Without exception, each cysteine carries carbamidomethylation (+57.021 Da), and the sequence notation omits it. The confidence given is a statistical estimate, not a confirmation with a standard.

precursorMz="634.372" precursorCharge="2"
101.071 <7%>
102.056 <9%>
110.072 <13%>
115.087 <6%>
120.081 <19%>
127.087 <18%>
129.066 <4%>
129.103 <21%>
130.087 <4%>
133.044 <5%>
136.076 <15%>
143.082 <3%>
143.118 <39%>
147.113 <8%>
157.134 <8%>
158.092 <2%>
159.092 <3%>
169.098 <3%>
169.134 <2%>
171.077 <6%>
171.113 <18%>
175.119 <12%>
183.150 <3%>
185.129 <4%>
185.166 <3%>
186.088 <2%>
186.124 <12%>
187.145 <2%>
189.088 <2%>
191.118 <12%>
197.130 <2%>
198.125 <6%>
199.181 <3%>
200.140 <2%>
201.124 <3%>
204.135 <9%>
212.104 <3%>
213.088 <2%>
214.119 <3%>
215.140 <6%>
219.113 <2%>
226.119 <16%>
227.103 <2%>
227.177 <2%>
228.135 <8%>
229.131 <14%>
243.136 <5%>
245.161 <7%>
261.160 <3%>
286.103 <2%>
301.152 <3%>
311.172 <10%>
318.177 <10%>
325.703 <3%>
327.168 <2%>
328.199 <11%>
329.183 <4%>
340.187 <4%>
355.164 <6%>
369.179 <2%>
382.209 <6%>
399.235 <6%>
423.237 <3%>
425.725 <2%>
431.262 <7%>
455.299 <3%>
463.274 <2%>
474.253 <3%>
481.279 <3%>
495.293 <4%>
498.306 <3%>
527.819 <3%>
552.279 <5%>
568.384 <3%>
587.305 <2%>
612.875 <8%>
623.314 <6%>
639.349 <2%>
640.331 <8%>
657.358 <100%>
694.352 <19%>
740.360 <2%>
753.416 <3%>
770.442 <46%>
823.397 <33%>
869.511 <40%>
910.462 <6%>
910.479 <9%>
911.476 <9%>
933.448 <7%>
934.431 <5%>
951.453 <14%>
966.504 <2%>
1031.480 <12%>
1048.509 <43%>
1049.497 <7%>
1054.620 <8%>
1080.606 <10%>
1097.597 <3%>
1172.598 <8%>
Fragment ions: y1 +K (147.113), y2 +G (204.135), y3 +N (318.177), y4 +L (431.262), y6 +PE (657.358), y6++ (329.183), y7 +L (770.442), y8 +V (869.511), b2 +AV (171.113), b3 +G (228.135), b4 +K[Carbamyl] (399.235), b5 +V (498.306), y1-H2O (129.103), y1-NH3 (130.087), y2-H2O (186.124), y3-NH3 (301.152), y6-H2O (639.349), y6-NH3 (640.331), y7-NH3 (753.416), y10-NH3 (1080.606), b4-NH3 (382.209), b5-NH3 (481.279), a2 (143.118), a3 (200.140), int. VGK[Carbamyl] (328.199), int. LPE (340.187), imm(E) (102.056)
Sequence: AVGK[Carbamyl]VLPELNGK
Estimated probability: 90%
Alternatives: nothing close
Mods: carbamylation on K4
Calculated mass: 1266.7296 Da
Share of listed intensity explained: 45%
Backbone bonds with an ion: 9 of 11
Neutral mass: 1266.729 Da
Residues whose order the peaks leave open: A1-V2, P7-E8

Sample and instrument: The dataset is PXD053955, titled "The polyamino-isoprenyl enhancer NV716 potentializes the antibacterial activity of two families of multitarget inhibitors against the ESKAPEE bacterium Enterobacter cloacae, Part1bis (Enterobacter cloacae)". The sample material stems from Enterobacter cloacae. Recorded for this sample: strain: ATCC 23355; material: cell lysate; extract: streptavidin enrichment of click-labelled proteins. Peptides were produced with trypsin as the protease. MS/MS acquired on Q Exactive Plus. Fragments with a clear isotope pattern were recalculated as singly charged ions.